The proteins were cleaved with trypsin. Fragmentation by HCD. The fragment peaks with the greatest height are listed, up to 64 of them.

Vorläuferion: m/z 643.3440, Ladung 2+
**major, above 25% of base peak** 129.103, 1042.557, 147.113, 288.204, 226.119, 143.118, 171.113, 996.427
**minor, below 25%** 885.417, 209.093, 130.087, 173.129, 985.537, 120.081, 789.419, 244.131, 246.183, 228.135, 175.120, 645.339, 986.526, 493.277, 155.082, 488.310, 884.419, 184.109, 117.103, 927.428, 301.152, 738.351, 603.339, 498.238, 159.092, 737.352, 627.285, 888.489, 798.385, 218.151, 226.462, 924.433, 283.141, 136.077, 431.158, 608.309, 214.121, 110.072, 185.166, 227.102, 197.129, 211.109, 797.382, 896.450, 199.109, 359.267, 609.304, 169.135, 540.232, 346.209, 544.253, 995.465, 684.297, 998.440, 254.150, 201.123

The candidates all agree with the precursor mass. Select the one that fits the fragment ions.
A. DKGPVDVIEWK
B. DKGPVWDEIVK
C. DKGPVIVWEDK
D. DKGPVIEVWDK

The answer is B, DKGPVWDEIVK. Matches among the b and y ions: 8 for A, 14 for B, 8 for C and 8 for D.

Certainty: very strong, 99%
Interpreted peaks: 129.10 -> y1-H2O, 130.09 -> y1-NH3, 147.11 -> y1, 159.09 -> imm(W), 226.12 -> b2-H2O, 227.10 -> b2-NH3, 244.13 -> b2, 246.18 -> y2, 254.15 -> int(GPV), 283.14 -> b3-H2O, 301.15 -> b3, 359.27 -> y3, 431.16 -> int(WDE), 488.31 -> y4, 493.28 -> y8(2+), 498.24 -> int(PVWD), 603.34 -> y5, 627.29 -> int(PVWDE), 789.42 -> y6, 798.39 -> b7, 888.49 -> y7, 927.43 -> b8, 985.54 -> y8, 1042.56 -> y9